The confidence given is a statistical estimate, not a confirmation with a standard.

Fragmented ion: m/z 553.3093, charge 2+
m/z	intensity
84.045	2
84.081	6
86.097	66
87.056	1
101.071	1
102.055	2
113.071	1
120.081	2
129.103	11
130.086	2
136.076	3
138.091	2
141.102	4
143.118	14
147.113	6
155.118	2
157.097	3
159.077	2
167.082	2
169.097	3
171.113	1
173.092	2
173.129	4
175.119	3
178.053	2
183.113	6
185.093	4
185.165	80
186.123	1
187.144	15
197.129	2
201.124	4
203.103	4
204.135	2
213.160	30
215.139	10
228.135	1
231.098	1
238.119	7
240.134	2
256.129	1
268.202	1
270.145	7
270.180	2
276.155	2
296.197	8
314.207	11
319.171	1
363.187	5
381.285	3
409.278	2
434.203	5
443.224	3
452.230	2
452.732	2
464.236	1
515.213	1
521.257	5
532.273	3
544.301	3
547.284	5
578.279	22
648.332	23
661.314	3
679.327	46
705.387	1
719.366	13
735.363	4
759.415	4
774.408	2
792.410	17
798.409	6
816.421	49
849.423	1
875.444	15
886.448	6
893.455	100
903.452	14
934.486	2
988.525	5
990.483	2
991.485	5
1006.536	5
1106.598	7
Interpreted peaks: 147.11 y1+; 276.16 y2+; 363.19 y3+; 464.24 y4+; 521.26 y5+; 578.28 y6+; 679.33 y7+; 792.41 y8+; 893.46 y9+; 1006.54 y10+; 213.16 b2+; 314.21 b3+; 129.10 y1-H2O+; 130.09 y1-NH3+; 661.31 y7-H2O+; 875.44 y9-H2O+; 988.53 y10-H2O+; 296.20 b3-H2O+; 409.28 b4-H2O+; 185.17 a2+; 544.30 p-H2O++; 159.08 internal TG; 187.14 internal IT-CO; 197.13 internal IT-H2O; 215.14 internal IT; 84.05 E-H2O immonium; 84.08 K-NH3 immonium; 86.10 L/I immonium; 102.06 E immonium
Best candidate: VITLTGGTSEK
Est. probability: 0.99
Modifications: none; Mass error: +1.3 ppm; Share of listed intensity explained: 65%; Measured neutral mass: 1104.604 Da; Residues the ladder does not order: none

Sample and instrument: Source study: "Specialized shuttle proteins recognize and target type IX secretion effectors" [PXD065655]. The sample was prepared from Flavobacterium johnsoniae. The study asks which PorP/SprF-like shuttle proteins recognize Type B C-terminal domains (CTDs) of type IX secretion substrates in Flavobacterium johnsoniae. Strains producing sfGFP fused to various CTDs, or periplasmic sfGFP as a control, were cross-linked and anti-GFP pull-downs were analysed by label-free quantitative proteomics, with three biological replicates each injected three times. Experimental condition: strain: CJ1827 (streptomycin-resistant derivative of ATCC 17061); material: cell lysate; medium: Casitone Yeast Extract (CYE); extract: anti-GFP co-immunoprecipitation after DSSO cross-linking. The protease used was trypsin. The peptides were measured on Q Exactive Plus. Note that fragments of known charge are reported as if singly charged.